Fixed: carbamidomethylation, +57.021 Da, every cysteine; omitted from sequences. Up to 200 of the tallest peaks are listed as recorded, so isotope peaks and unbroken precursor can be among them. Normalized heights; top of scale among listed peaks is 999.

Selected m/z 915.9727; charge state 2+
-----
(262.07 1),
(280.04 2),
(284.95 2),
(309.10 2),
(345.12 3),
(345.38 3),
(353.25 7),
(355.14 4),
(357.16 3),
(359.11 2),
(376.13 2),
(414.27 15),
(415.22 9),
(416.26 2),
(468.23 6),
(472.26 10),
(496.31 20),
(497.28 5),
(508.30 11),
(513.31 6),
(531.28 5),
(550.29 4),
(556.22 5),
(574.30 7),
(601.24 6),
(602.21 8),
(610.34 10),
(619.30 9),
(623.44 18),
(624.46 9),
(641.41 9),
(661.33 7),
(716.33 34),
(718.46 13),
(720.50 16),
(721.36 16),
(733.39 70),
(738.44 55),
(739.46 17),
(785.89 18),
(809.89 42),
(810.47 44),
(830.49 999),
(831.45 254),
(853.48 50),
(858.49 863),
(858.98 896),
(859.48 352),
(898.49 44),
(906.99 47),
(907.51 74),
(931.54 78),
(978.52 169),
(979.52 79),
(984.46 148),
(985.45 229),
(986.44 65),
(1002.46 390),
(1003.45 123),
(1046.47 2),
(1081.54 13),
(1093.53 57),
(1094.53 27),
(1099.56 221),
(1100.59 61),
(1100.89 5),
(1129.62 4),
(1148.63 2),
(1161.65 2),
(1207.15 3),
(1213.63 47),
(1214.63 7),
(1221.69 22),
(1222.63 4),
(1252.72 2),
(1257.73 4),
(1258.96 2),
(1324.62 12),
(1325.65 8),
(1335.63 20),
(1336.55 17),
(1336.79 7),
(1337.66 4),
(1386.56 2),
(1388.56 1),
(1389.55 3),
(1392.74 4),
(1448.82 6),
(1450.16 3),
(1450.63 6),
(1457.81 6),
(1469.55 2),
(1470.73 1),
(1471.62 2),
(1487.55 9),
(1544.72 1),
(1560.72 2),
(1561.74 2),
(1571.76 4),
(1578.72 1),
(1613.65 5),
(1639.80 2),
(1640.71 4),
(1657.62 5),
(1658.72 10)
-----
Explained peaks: y(9) = 978.52, y(10) = 1093.53, y(11) = 1221.69, y(12) = 1335.63, y(15)²⁺ = 809.89, y(16)²⁺ = 858.49, b(7) = 738.44, b(8) = 853.48, prec-H2O²⁺ = 906.99, b(7) 13C = 739.46, y(9) 13C = 979.52, y(10) 13C = 1094.53, y(11) 13C = 1222.63, y(12) 13C = 1336.55
ID: DPGLINKDPYGSGWIAK
Posterior probability: 90%
PTMs: none; Molecular formula: C84H127N21O25; Error: -0.2 ppm; Source protein: Glycine cleavage system H protein (gcvH, A0A1E7YWM3); Species: Acidithiobacillus caldus; Observed mass: 1829.931 Da

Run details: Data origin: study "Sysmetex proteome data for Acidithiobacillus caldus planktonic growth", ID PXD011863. Biological source: Acidithiobacillus caldus. Sample details: material: planktonic cells. Proteins were subjected to digestion with trypsin. Recorded on LTQ Orbitrap Elite. Low-resolution MS/MS; allow 0.5 m/z on fragment masses.